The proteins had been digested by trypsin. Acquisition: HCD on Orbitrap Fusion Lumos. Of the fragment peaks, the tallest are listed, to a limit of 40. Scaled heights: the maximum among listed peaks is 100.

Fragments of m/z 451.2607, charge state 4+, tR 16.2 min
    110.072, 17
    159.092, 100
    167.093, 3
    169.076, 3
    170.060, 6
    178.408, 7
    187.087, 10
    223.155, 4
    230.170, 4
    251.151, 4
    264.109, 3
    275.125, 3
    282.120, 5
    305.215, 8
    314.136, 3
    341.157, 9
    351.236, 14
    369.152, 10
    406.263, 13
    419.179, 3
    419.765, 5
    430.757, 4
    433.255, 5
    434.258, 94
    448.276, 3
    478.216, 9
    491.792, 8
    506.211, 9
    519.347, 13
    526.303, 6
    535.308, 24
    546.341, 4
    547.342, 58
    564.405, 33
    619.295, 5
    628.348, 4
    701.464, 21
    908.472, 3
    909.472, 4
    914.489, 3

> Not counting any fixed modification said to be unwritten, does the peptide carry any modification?
Yes, modified as follows: a TMTpro tag on the N-terminus and a TMTpro tag on K10.

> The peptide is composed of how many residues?
Its length is 10 residues.

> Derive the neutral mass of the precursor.
1801.014 Da, where the mass equals 4 times (m/z − 1.00728).

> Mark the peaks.
  564.405 y_2 +LK(+304.21)
  701.464 y_3 +H
  351.236 y_3++
  419.765 y_4++ +H
  448.276 y_5++ +G
  491.792 y_6++ +S
  535.308 y_7++ +S
  628.348 y_8++ +W
  434.258 b_1 +(+304.21)-E
  547.342 b_2 +L
  526.303 y_7-H2O++
  406.263 a_1
  519.347 a_2
  223.155 int. HL-CO
  251.151 int. HL
  264.109 int. SGH-H2O
  275.125 int. HH
  282.120 int. SGH
  369.152 int. SSGH
  419.179 int. SGHH
  110.072 imm. H
  159.092 imm. W
  305.215 cleaved tag

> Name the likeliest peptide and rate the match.
(+304.21)-ELWSSGHHLK(+304.21) (almost certain, 99%)